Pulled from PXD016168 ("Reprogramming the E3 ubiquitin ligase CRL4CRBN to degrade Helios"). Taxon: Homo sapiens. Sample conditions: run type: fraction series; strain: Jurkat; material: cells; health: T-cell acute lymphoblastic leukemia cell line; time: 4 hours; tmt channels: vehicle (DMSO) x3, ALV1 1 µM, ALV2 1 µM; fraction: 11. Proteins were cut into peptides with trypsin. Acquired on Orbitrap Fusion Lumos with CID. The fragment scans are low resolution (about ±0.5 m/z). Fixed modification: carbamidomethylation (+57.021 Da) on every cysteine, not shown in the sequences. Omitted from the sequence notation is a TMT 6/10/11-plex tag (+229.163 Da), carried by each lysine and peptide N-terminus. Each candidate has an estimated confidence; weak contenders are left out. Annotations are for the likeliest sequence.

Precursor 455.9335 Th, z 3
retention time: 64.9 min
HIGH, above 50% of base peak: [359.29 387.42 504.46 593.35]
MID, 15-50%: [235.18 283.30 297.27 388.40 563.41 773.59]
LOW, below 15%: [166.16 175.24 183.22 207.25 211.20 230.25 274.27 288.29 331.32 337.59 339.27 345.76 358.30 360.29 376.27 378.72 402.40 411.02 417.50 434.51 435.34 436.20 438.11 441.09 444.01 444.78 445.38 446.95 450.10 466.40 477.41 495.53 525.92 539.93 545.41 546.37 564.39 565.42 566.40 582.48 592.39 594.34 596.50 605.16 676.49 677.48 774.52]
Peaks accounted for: 387.42 y(6)++; 593.35 b(3)+; 504.46 y(8)++; 359.29 b(1)+; 773.59 y(6)+; 563.41 y(4)+; 297.27 b(3)++; 402.40 b(5)++; 676.49 y(5)+; 435.34 y(3)+; 446.95 y(7)-H2O++; 774.52 y(6)+ 13C; 565.42 a(3)+; 331.32 a(1)+; 594.34 b(3)+ 13C; 539.93 b(7)++; 564.39 y(4)+ 13C; 466.40 b(6)++; 345.76 b(4)++; 596.50 b(8)++; 360.29 b(1)+ 13C; 450.10 prec-H2O+++; 175.24 y(1)+; 436.20 y(3)+ 13C; 677.48 y(5)+ 13C
Leading candidate: EPHPLQFLR (confidence 0.99)
Mods: only the fixed ones
Elemental formula: C61[13C]4H101N16[15N]O15
Intensity explained: 81%
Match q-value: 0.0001
Protein's organism: Homo sapiens
Observed mass: 1364.779 Da
Residues the ladder does not order: P2-H3